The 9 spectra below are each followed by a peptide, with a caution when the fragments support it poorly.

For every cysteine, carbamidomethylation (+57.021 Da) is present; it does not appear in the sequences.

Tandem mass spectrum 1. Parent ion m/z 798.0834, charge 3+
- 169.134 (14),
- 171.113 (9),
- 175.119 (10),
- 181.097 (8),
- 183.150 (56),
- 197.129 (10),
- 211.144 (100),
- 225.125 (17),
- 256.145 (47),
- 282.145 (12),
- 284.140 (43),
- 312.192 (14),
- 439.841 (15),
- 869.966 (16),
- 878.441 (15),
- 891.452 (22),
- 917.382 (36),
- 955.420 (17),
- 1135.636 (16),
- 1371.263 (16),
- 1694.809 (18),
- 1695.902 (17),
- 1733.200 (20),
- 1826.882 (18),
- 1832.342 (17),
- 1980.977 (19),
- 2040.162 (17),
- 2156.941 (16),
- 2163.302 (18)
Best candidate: no confident match

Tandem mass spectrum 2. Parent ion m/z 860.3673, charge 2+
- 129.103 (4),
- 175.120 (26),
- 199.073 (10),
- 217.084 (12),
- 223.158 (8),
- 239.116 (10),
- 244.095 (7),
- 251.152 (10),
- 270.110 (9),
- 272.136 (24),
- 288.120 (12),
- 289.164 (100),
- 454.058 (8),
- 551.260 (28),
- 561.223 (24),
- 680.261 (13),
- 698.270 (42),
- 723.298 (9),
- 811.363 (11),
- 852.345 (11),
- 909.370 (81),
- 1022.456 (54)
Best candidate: none found

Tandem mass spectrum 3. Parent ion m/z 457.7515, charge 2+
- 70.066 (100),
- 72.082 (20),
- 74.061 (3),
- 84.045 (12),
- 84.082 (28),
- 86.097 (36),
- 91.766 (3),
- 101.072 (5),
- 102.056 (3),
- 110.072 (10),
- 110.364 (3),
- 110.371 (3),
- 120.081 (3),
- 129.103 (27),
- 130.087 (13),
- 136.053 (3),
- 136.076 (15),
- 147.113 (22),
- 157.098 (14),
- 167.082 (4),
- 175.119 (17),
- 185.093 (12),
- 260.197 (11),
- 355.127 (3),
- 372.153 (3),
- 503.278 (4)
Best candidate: KADPENIK, 0.45
Ions assigned:
m/z 147.113: y1
m/z 260.197: y2
m/z 503.278: y4
m/z 129.103: y1-H2O
m/z 130.087: y1-NH3
m/z 70.066: imm P
m/z 84.045: imm E-H2O
m/z 84.082: imm K-NH3
m/z 86.097: imm L/I
m/z 102.056: imm E

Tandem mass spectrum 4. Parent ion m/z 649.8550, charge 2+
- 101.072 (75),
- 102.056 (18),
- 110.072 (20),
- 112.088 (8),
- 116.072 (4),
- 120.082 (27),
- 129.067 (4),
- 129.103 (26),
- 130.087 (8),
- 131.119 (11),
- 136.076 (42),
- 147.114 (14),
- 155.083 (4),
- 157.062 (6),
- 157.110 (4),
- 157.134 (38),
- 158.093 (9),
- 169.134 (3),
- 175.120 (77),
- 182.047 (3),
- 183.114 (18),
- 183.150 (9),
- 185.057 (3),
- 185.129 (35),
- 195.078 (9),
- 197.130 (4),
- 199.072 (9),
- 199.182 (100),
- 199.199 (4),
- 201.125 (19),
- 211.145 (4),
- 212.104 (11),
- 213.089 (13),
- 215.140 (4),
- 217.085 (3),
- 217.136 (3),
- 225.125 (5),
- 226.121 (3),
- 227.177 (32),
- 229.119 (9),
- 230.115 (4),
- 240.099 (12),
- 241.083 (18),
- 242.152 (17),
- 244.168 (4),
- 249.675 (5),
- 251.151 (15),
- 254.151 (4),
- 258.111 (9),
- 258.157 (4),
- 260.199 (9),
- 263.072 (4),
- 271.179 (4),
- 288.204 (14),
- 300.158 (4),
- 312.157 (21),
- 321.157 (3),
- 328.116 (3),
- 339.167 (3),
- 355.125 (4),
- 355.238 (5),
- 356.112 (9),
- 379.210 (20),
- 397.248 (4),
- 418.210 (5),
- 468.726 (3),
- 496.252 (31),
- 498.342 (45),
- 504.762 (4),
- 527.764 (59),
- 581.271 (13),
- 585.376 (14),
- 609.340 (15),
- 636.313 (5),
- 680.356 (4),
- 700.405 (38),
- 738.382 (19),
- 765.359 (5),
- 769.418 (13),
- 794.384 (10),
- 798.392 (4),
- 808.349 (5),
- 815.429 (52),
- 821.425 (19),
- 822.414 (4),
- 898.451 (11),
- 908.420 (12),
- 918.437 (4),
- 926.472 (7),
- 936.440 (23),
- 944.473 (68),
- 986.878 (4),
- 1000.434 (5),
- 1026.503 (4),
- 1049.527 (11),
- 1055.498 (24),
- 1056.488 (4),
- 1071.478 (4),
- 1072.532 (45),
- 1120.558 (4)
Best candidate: unknown

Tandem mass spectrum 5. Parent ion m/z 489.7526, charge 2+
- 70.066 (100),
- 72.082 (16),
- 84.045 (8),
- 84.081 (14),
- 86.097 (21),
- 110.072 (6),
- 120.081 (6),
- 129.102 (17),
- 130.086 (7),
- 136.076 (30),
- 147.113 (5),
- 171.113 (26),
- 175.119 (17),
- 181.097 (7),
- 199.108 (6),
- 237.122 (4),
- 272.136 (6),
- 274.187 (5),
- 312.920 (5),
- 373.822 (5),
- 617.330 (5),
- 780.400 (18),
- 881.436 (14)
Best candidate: unknown

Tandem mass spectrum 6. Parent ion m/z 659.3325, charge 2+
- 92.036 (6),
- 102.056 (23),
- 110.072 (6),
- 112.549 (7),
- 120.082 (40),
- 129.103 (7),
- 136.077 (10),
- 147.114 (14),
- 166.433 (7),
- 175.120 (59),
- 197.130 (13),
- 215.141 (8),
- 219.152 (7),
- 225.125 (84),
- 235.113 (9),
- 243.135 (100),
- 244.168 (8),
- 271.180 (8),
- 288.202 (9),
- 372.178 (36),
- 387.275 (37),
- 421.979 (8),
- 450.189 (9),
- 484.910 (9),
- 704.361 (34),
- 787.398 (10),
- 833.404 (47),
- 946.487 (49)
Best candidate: ELEKAESQDLR, 0.35
Ions assigned:
m/z 175.120: y1
m/z 288.202: y2
m/z 946.487: y8
m/z 243.135: b2
m/z 372.178: b3
m/z 787.398: b7
m/z 271.180: y2-NH3
m/z 225.125: b2-H2O
m/z 102.056: a1
m/z 215.141: a2

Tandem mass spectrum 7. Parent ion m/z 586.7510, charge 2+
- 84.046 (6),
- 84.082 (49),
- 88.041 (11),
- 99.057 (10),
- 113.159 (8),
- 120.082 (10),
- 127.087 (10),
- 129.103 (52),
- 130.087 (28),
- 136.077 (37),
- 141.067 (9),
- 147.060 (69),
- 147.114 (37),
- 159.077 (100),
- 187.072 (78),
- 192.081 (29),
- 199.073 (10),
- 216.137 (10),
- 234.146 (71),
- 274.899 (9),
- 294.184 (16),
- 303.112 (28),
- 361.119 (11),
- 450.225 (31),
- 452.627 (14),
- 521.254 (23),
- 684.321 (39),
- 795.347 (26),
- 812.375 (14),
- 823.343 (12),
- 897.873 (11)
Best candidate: DM(ox)M(ox)KNASESK, 0.80
Ions assigned:
m/z 147.114: y1
m/z 234.146: y2
m/z 450.225: y4
m/z 521.254: y5
m/z 129.103: y1-H2O
m/z 130.087: y1-NH3
m/z 216.137: y2-H2O
m/z 199.073: b2-CH4SO
m/z 88.041: a1
m/z 84.046: imm E-H2O
m/z 84.082: imm K-NH3

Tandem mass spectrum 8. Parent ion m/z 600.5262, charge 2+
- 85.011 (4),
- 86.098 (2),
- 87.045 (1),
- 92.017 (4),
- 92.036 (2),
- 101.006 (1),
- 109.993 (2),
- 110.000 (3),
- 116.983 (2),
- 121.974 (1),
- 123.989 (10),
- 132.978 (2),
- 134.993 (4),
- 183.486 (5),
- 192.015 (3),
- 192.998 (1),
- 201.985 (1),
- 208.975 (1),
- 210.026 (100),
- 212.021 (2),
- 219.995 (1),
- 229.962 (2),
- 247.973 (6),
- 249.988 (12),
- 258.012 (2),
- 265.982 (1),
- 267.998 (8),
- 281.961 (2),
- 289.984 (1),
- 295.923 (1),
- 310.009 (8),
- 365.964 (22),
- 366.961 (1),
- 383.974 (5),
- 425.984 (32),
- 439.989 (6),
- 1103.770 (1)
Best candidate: no reliable match

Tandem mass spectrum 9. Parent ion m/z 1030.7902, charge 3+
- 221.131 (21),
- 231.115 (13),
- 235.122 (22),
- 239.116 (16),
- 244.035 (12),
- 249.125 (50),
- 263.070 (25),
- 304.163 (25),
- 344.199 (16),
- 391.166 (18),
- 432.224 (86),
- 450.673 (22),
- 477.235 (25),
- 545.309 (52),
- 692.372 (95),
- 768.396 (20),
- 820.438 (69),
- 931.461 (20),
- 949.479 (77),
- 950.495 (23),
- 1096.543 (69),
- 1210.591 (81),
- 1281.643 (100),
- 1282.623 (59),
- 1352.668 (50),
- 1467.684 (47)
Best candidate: no reliable match

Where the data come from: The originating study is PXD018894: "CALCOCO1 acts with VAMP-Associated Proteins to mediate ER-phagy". Sampled organism(s): Homo sapiens. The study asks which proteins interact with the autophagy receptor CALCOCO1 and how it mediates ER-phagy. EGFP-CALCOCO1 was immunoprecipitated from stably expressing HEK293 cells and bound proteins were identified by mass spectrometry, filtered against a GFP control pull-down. The proteins had been digested by trypsin. Spectra from Q Exactive, fragmentation method HCD.